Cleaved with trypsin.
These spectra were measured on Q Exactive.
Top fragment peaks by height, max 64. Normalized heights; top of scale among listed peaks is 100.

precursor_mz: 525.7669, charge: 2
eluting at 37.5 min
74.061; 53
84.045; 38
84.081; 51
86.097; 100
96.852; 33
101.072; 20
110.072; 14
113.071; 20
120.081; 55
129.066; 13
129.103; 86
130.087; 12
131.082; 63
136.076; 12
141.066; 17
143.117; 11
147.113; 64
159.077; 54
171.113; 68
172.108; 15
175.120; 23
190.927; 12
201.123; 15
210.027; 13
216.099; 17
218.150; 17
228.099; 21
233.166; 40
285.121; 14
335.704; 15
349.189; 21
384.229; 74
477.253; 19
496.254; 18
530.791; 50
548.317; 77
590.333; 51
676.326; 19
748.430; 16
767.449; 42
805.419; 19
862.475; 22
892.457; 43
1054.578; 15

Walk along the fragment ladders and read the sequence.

The neutral mass calculated from the precursor m/z 525.7669 and charge 2+ is 1049.519 Da.

Starting from water plus a proton (19.018), the y series reads from the C-terminus:
y1 147.113: +128.095 = K
y2 218.150: +71.037 = A
y3 349.189: +131.039 = M
y4 477.253: +128.064 = Q
y5 590.333: +113.080 = L/I
y7 805.419: +215.086 = a gap that may be N + T, or Q + S (this step gives no order)
y8 892.457: +87.038 = S
Subtract the last y ion from the whole peptide (MH+): 158.07 = a gap that may be A + S, or G + T (this step gives no order)

Partial sequence: {158.07}S{215.086}LQMAK. Each L may be isoleucine.

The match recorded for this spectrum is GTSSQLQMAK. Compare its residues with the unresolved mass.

- GT: calculated 158.069, observed 158.07
- SQ: calculated 215.091, observed 215.086
Total: 1049.518 Da calculated, 1049.519 Da from the precursor.

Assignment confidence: confident
Peak annotations: y1 at 147.113; y2 at 218.150; y3 at 349.189; y4 at 477.253; y5 at 590.333; y7 at 805.419; y8 at 892.457; b2 at 159.077; y1-H2O at 129.103; y1-NH3 at 130.087; y2-NH3 at 201.123; b2-H2O at 141.066; b3-H2O at 228.099; a2 at 131.082; immonium T at 74.061; immonium Q-NH3 at 84.045; immonium K-NH3 at 84.081; immonium L/I at 86.097; immonium Q at 101.072